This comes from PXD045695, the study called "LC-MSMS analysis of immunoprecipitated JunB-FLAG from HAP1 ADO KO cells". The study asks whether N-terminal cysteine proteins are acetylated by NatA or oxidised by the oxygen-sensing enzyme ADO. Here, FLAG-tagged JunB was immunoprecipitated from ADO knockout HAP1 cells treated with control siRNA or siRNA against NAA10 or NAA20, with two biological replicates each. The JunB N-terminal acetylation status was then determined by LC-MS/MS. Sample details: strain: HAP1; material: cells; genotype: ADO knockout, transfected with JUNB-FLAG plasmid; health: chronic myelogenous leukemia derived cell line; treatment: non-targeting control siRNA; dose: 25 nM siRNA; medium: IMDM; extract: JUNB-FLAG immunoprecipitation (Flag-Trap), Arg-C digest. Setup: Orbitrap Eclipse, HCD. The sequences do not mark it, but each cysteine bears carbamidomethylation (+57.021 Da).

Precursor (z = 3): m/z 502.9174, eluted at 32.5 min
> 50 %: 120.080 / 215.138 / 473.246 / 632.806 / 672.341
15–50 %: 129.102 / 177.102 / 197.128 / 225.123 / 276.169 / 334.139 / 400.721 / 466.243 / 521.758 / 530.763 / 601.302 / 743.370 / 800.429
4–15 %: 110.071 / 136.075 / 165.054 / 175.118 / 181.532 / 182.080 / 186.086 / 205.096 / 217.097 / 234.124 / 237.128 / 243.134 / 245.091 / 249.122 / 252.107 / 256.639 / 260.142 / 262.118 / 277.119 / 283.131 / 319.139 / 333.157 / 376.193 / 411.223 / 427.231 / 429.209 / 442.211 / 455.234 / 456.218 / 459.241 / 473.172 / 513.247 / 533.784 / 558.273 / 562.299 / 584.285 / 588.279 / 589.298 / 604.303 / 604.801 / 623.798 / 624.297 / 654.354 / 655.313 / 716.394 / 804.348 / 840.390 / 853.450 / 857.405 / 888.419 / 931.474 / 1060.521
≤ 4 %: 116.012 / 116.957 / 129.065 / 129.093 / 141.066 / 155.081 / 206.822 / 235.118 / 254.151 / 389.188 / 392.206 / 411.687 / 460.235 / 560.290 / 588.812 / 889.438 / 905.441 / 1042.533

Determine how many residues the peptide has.
It contains 13 residues.

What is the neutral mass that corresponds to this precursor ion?
1505.730 Da, which is the difference m/z − 1.00728 multiplied by 3.

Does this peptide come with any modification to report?
Nope.

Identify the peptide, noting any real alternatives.
ELGFEMKAQPSNR (firm, 99%)

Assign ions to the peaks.
175.118: y1+
376.193: y3+
473.246: y4+
237.128: y4++
601.302: y5+
672.341: y6+
800.429: y7+
400.721: y7++
931.474: y8+
466.243: y8++
1060.521: y9+
530.763: y9++
604.303: y10++
632.806: y11++
243.134: b2+
455.234: y4-H2O+
456.218: y4-NH3+
584.285: y5-NH3+
655.313: y6-NH3+
392.206: y7-NH3++
521.758: y9-H2O++
623.798: y11-H2O++
624.297: y11-NH3++
225.123: b2-H2O+
429.209: b4-H2O+
888.419: b8-H2O+
215.138: a2+
177.102: GF-CO internal
205.096: GF internal
249.122: FE-CO internal
260.142: MK internal
277.119: FE internal
334.139: GFE internal
389.188: EMK internal
459.241: MKAQ internal
120.080: immonium F
604.801: y10++ isotope